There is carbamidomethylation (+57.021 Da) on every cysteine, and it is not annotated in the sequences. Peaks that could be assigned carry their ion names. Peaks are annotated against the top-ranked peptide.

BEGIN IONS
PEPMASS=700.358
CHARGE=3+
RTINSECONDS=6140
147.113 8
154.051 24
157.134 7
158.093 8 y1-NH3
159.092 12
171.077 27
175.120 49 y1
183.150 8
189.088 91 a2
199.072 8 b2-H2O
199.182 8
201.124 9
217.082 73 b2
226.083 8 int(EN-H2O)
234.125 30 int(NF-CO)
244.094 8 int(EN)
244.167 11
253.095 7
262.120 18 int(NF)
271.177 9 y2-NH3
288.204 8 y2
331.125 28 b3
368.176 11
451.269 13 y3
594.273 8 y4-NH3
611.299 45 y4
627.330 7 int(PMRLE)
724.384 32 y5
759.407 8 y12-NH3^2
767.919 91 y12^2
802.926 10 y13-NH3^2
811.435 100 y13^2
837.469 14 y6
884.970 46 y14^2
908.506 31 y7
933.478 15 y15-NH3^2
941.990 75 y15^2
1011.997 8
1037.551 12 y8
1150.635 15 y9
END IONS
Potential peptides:
* SENFSPMRLEALICYIR | 0.99
Modified residues: only the fixed ones | Theoretical neutral mass: 2098.0340 Da | Share of listed intensity explained: 86% | Bonds covered: 13 of 16 | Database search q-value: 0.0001

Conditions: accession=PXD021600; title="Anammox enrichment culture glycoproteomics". Organisms in this study: Candidatus Kuenenia stuttgartensis and Candidatus Brocadia sapporoensis. Enzyme: trypsin. These are HCD spectra acquired on Q Exactive.